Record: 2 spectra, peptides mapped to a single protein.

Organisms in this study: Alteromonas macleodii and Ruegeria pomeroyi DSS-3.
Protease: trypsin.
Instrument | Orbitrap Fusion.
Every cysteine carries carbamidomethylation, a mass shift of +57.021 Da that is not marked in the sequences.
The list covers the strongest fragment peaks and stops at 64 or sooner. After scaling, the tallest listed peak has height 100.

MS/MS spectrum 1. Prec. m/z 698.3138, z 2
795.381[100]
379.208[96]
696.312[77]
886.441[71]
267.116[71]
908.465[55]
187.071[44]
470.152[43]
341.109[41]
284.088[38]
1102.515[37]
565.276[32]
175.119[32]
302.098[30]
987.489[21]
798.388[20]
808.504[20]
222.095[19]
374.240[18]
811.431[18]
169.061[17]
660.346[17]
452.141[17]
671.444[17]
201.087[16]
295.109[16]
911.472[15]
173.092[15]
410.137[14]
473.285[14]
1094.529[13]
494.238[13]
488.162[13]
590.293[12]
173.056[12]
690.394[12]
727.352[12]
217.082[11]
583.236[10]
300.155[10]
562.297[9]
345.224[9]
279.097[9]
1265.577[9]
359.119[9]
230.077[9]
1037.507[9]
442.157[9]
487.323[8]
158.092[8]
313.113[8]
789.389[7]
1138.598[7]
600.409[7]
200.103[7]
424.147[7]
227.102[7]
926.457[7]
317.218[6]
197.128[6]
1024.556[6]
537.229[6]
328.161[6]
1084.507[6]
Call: EGDGEIVMADGFR
Reliability: 0.99
Next best: none
Ions assigned: 795.38 y7, 379.21 y3, 696.31 y6, 908.47 y8, 187.07 b2, 470.15 b5-H2O, 341.11 b4-H2O, 284.09 b3-H2O, 565.28 y5, 175.12 y1, 302.10 b3, 169.06 b2-H2O, 1094.53 y10, 494.24 y4, 488.16 b5, 173.06 int. GD, 583.24 b6-H2O, 300.16 int. GEI, 359.12 b4, 230.08 int. GDG, 1037.51 y9, 158.09 y1-NH3
Looks chimeric with: MYDTPEWEAVR (2+), giving 295.11 b2, 345.22 y3, 410.14 b3, 660.35 y5, 789.39 y6, 886.44 y7, 987.49 y8, 1102.52 y9, 1265.58 y10

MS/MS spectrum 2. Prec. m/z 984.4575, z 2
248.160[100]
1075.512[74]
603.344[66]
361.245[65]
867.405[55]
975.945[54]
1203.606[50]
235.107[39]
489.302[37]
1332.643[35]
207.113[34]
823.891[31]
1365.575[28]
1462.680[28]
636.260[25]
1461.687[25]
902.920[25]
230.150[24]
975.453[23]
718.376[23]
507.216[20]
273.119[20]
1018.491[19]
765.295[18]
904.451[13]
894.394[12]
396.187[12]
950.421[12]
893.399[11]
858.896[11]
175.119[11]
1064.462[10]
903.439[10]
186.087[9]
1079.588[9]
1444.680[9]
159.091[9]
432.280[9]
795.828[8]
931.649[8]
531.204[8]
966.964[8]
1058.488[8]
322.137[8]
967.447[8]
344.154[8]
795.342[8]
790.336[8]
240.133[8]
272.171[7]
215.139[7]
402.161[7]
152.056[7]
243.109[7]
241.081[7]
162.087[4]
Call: YASGQEEKGNWDNGALTK
Reliability: 0.99
Next best: none
Ions assigned: 248.16 y2, 1075.51 y10, 603.34 y6, 361.25 y3, 867.41 y16++, 975.95 p-NH3++, 1203.61 y11, 235.11 b2, 489.30 y5, 1332.64 y12, 207.11 a2, 823.89 y15++, 1365.58 b12, 1462.68 y13 iso1, 636.26 b6, 1461.69 y13, 902.92 y17++, 230.15 y2-H2O, 975.45 p-H2O++, 718.38 y7, 507.22 b5, 273.12 int. SGQ, 1018.49 y9, 765.30 b7, 904.45 y8, 950.42 b9, 893.40 b8, 858.90 y16-NH3++, 1064.46 b10, 186.09 int. GQ, 1444.68 y13-NH3, 159.09 immonium W, 432.28 y4, 795.83 b15-NH3++, 1058.49 y10-NH3, 322.14 b3, 344.15 int. ASGQ, 795.34 b15-H2O++, 215.14 int. LT, 402.16 int. SGQE, 243.11 int. NGA

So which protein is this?
MORN repeat protein (SPO0425, Q5LWB7, Ruegeria pomeroyi).

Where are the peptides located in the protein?
EGDGEIVMADGFR (393-405), YASGQEEKGNWDNGALTK (446-463).

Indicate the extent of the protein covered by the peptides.
They account for 31 of the protein's 470 residues (7%).